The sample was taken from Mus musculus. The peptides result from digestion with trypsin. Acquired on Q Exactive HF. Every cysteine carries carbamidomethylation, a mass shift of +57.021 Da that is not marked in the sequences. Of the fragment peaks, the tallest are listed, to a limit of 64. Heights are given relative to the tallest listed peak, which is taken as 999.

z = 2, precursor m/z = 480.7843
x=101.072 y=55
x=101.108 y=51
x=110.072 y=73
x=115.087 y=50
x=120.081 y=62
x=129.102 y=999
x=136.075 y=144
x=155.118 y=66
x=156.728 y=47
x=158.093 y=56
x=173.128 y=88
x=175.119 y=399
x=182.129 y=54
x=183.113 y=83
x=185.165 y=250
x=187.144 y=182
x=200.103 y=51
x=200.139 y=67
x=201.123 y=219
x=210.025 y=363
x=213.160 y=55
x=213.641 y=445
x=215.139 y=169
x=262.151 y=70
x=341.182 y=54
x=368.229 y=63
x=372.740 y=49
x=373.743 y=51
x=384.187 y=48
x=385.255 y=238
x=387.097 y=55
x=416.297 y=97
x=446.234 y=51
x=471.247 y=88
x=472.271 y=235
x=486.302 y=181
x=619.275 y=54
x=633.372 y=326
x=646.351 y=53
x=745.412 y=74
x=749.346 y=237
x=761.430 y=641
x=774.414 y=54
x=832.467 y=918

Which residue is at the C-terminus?
Arginine (R)

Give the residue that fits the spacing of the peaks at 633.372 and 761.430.
Taking the difference yields 128.058, in agreement with glutamine (Q), residue mass 128.059.

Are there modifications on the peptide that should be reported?
No.

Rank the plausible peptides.
KAQFTPLR
Chance of being right: 99%

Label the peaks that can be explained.
imm(Q) 101.072 | a1 101.108 | imm(F) 120.081 | y1-NH3 158.093 | y1 175.119 | b2-H2O 182.129 | b2-NH3 183.113 | int AQ 200.103 | b2 200.139 | y3-NH3 368.229 | y3 385.255 | precursor-NH3²⁺ 472.271 | y4 486.302 | y5 633.372 | y6 761.430 | y7 832.467

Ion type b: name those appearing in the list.
b2.

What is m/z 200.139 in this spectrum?
What appears at m/z 200.139 is b2, namely the first 2 residues (KA), charge 1+.